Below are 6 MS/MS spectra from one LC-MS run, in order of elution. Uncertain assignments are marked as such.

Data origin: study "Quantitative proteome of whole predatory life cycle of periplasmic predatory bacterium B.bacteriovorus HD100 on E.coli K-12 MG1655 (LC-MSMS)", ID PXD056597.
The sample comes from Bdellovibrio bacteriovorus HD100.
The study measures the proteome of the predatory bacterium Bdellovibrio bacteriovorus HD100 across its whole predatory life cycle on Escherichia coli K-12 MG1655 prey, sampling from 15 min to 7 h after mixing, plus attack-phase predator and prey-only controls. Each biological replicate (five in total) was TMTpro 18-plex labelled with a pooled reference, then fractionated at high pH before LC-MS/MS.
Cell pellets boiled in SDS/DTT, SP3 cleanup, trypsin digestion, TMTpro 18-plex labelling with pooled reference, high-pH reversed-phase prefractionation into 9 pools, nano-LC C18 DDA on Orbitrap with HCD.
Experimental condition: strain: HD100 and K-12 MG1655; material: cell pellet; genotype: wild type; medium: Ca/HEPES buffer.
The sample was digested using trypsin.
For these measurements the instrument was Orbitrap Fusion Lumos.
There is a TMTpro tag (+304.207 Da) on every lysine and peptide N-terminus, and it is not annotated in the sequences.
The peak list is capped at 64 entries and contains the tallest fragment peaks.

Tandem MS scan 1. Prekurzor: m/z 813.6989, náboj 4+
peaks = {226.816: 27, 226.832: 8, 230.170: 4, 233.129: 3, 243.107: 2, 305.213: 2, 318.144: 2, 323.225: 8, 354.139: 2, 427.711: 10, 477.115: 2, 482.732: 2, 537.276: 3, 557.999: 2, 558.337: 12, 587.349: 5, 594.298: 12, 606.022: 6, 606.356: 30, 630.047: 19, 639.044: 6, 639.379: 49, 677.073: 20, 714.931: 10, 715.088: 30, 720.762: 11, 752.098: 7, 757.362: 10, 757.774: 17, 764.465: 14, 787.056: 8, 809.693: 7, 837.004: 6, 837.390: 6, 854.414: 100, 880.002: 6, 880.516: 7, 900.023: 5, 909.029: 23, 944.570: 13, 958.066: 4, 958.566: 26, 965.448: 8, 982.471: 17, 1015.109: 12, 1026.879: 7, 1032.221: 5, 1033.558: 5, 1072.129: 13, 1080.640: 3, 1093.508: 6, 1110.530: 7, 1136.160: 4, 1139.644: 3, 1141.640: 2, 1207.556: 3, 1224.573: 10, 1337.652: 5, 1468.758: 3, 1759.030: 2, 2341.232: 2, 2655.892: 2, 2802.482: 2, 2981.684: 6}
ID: no peptide assigned

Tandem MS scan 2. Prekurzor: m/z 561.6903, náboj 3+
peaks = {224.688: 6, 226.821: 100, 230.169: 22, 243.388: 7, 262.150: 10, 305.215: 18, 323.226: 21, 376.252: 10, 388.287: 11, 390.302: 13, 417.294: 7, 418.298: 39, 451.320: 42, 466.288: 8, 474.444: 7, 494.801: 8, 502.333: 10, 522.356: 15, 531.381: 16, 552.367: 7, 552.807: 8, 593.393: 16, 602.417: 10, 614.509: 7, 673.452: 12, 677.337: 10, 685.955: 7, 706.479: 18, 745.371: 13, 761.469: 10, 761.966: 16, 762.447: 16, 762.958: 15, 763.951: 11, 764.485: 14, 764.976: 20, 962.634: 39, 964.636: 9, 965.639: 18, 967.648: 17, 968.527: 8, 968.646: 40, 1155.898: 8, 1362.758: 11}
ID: unknown

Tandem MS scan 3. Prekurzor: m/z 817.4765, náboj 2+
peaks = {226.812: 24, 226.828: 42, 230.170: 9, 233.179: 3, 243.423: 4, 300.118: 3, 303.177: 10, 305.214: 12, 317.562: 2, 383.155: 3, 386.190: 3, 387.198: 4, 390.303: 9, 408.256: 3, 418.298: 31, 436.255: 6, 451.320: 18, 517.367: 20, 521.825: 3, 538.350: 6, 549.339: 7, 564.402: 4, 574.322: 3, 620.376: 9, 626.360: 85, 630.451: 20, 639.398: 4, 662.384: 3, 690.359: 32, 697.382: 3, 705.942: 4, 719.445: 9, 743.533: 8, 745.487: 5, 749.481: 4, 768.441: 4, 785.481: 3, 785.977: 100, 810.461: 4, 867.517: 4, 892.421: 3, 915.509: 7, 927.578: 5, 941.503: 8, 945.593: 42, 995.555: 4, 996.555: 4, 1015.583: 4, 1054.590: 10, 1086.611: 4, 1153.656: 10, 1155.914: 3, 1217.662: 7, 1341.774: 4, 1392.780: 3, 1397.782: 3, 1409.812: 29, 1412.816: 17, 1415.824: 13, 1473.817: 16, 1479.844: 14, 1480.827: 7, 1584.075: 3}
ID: none found

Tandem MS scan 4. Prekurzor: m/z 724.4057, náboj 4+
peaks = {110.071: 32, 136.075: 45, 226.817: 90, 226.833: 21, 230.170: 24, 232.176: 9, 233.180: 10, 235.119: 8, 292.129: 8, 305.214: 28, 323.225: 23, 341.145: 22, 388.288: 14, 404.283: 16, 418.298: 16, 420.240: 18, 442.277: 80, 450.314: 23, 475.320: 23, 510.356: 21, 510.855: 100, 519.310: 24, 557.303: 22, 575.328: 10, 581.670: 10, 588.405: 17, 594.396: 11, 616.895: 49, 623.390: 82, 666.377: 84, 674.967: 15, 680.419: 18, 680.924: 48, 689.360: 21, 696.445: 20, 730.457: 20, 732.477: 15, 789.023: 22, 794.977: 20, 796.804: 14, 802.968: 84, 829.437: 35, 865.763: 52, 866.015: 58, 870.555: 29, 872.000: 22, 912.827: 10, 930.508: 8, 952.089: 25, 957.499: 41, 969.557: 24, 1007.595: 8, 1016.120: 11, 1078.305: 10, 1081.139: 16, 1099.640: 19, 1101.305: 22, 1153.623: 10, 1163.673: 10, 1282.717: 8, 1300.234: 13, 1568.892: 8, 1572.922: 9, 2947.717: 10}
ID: none found

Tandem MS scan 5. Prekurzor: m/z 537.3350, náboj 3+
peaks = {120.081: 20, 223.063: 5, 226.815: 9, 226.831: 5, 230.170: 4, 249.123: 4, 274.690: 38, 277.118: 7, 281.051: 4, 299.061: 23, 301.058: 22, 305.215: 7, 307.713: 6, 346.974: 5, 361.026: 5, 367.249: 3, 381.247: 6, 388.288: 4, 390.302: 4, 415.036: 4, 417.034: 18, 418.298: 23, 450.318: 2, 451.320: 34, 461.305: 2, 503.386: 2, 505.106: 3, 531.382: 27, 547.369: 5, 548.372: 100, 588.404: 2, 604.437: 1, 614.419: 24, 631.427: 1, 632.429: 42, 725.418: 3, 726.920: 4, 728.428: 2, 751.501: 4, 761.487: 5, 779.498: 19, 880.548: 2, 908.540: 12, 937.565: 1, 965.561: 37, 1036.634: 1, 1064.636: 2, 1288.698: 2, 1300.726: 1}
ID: unidentified

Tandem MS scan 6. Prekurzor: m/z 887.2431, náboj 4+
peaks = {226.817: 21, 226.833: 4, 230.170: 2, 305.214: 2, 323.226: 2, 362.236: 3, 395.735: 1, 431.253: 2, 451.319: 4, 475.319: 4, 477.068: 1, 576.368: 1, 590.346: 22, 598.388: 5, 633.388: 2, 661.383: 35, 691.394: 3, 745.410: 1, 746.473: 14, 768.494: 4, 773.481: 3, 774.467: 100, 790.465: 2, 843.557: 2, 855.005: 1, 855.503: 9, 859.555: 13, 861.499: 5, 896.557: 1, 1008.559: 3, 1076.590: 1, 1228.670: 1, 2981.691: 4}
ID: unassigned